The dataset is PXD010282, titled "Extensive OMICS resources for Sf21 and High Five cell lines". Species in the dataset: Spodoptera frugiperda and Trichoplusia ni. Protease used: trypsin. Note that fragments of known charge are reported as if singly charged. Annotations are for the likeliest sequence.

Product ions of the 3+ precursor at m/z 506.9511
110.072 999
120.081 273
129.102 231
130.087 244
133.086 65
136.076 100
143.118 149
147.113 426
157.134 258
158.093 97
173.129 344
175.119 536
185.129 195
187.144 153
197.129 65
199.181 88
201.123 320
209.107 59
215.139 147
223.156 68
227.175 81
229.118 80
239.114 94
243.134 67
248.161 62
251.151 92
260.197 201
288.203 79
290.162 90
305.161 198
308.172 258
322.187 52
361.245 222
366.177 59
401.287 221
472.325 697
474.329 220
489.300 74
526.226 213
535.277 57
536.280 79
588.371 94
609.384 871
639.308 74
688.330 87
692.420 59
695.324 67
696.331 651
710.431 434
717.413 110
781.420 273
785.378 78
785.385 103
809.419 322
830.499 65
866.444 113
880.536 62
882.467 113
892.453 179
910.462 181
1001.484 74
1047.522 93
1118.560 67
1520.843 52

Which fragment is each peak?
* 110.072 = imm(H)
* 157.134 = internal AL-CO
* 158.093 = y1-NH3
* 175.119 = y1
* 185.129 = internal AL
* 187.144 = internal IT-CO
* 197.129 = internal IT-H2O
* 199.181 = internal LI-CO
* 215.139 = internal IT
* 227.175 = internal LI
* 239.114 = internal TH
* 243.134 = internal EL
* 288.203 = y2
* 322.187 = internal HAL
* 401.287 = y3
* 472.325 = y4
* 526.226 = b4
* 609.384 = y5
* 639.308 = b5
* 692.420 = y6-H2O
* 696.331 = b6
* 710.431 = y6
* 781.420 = a7
* 809.419 = b7
* 880.536 = y8
* 882.467 = a8
* 892.453 = b8-H2O
* 910.462 = b8
* 1047.522 = b9
* 1118.560 = b10

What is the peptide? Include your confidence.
{"[Gln->pyro-Glu]-QREELGITHALIR": "confident, 99%"}